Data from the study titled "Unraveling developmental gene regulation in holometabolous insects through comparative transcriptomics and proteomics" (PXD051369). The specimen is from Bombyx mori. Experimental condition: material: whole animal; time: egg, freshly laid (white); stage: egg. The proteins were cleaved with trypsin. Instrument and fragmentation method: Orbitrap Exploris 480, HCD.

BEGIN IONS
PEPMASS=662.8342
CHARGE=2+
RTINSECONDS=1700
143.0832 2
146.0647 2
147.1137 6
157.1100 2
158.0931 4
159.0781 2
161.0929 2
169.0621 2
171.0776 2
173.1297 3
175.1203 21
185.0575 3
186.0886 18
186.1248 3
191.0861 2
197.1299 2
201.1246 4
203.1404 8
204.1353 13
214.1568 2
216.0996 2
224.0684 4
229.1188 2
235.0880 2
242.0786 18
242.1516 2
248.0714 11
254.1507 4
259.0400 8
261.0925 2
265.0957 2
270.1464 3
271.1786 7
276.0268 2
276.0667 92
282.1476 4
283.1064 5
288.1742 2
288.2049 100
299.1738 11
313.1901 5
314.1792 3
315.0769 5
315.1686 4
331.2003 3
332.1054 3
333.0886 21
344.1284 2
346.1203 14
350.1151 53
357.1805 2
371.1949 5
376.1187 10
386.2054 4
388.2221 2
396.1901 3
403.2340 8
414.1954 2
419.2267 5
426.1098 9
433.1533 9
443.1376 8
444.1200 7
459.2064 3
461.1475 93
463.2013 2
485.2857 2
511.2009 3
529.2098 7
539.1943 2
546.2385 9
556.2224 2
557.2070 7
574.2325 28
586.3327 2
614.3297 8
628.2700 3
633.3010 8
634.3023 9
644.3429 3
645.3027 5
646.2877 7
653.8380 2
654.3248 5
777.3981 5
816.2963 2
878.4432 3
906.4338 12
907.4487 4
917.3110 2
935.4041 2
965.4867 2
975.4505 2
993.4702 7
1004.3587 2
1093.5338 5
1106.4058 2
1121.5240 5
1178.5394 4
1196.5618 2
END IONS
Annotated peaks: 147.1137 (y1+ +K); 204.1353 (y2+ +G); 419.2267 (y4+ +SQ); 485.2857 (b4+); 614.3297 (b5+ +E); 777.3981 (b6+ +Y); 906.4338 (b7+ +E); 993.4702 (b8+ +S); 1121.5240 (b9+ +Q); 1178.5394 (b10+ +G); 186.1248 (y2-H2O+); 315.1686 (y3-NH3+); 975.4505 (b8-H2O+); 586.3327 (a5+); 878.4432 (a7+); 1093.5338 (a9+); 654.3248 (precursor-NH3++)
Best candidate: RQSLEYESQGK
Match confidence: fairly confident
Other contenders: none close
Intensity explained: 11%
Specificity: one end was not made by the enzyme
Order not shown by the fragments: R1-L4